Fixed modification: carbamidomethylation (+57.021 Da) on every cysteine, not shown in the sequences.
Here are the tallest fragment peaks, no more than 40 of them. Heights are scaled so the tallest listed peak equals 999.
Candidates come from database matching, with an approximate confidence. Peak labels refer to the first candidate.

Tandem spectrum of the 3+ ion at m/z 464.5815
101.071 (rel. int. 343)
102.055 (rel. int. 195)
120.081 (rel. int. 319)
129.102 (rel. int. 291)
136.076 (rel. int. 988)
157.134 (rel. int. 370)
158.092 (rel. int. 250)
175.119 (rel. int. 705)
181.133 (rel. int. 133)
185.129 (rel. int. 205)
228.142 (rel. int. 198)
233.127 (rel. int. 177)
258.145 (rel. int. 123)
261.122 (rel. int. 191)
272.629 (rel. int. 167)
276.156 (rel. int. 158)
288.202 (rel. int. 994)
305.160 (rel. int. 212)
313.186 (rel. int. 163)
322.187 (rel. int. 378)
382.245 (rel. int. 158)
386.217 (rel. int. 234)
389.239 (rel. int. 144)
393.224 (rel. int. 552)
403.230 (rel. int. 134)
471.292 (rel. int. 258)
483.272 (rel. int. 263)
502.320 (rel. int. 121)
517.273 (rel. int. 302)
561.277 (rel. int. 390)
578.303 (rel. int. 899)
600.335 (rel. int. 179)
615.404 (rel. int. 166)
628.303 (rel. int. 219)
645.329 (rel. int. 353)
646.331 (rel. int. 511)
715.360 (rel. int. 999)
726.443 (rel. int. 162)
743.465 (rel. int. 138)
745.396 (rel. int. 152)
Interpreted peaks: y1 (175.12), y2 (322.19), y3 (393.22), y5 (578.30), b5 (471.29), b6 (600.34), b7 (715.36), y1-NH3 (158.09), y2-NH3 (305.16), y5-NH3 (561.28), b4-H2O (382.25), imm. E (102.06), imm. F (120.08)
Leading candidate: KGLTAEDVNAAFR (prob. 99%)
Mods: none
Calculated mass: 1390.7205 Da
Precursor mass error: +1.6 ppm
Bonds covered: 7 of 12
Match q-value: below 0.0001
Measured neutral mass: 1390.723 Da
Probably mixed in: KAWPYVQNDLR/3 at m/z 463.91, with y2 (288.20), b3 (386.22), y3 (403.23), b4 (483.27), y4 (517.27), y5 (645.33), b5 (646.33)

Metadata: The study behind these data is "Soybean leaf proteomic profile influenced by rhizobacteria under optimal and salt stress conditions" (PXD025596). organism=Glycine max. Recorded for this sample: material: leaf; setting: growth chamber, vermiculite; time: 28 days after planting. Proteins were cut into peptides with trypsin. The spectra were recorded on Q Exactive HF.